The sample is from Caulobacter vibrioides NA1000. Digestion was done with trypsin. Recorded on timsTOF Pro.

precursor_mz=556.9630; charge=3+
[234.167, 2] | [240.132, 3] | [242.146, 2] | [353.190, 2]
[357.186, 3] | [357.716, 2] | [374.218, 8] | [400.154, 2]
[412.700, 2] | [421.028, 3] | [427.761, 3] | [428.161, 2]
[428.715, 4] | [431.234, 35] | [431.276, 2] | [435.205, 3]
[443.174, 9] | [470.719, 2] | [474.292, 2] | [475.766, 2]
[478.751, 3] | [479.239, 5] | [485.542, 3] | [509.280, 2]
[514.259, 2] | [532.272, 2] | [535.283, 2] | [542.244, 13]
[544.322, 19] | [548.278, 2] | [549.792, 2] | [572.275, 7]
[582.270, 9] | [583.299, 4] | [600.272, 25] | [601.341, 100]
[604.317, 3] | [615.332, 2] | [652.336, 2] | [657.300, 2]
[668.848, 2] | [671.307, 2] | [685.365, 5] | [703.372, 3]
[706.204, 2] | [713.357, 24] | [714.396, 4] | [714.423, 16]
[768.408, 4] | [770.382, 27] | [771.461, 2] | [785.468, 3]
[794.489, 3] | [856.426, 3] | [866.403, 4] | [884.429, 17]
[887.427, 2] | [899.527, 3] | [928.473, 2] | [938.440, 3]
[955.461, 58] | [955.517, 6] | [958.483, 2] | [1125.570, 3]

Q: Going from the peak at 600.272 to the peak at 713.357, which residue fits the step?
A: For a gap of 113.085, the match is leucine or isoleucine (L/I), with residue mass 113.084.

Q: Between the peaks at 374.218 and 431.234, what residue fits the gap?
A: For a gap of 57.016, the match is glycine (G), with residue mass 57.021.

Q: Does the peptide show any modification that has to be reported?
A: Nope.

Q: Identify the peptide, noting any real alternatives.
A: HDVTFIGNAIGLGAAGR (99%)

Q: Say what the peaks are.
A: y4 = 374.22, y5 = 431.23, y6 = 544.32, y7 = 601.34, y8 = 714.42, y8(2+) = 357.72, y9 = 785.47, b5 = 600.27, b6 = 713.36, b6(2+) = 357.19, b7 = 770.38, b8 = 884.43, b9 = 955.46, b11 = 1125.57, b4-H2O = 435.21, b5-H2O = 582.27, b8-H2O = 866.40, b9-NH3 = 938.44, a6 = 685.37, a8 = 856.43

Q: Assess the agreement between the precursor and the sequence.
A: We calculate m/z 556.9654, so the error is -4.3 ppm.

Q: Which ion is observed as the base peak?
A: m/z 601.341 is identified as y7, representing the last 7 residues (GLGAAGR), charge 1+.

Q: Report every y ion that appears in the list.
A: y4, y5, y6, y7, y8 and y9.